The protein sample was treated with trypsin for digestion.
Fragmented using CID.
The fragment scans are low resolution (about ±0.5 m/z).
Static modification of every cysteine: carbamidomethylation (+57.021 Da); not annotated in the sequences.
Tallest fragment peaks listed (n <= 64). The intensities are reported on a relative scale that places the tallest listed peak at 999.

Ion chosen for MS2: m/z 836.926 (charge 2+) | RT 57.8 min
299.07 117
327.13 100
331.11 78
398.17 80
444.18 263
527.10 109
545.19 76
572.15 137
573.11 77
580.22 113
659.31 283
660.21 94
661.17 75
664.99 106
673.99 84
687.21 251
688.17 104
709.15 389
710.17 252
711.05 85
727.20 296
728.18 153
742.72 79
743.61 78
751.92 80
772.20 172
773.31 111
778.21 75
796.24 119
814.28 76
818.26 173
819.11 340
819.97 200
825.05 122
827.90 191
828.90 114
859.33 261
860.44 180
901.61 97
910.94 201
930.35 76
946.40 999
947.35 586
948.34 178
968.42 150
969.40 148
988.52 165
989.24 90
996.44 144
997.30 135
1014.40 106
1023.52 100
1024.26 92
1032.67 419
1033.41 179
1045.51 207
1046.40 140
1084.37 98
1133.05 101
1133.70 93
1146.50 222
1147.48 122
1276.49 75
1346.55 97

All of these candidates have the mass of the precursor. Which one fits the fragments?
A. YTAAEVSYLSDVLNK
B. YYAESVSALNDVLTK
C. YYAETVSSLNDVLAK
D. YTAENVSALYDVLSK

Pick C, YYAETVSSLNDVLAK.

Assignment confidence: almost certain, 99%
Peak annotations: 299.07: a2; 327.13: b2; 331.11: y3; 398.17: b3; 527.10: b4; 545.19: y5; 659.31: y6; 660.21: y6 isotope; 673.99: y13 2+; 709.15: b6-H2O; 727.20: b6; 728.18: b6 isotope; 772.20: y7; 773.31: y7 isotope; 796.24: b7-H2O; 814.28: b7; 827.90: precursor-H2O 2+; 859.33: y8; 860.44: y8 isotope; 946.40: y9; 947.35: y9 isotope; 996.44: b9-H2O; 1014.40: b9; 1045.51: y10; 1046.40: y10 isotope; 1146.50: y11; 1147.48: y11 isotope; 1346.55: y13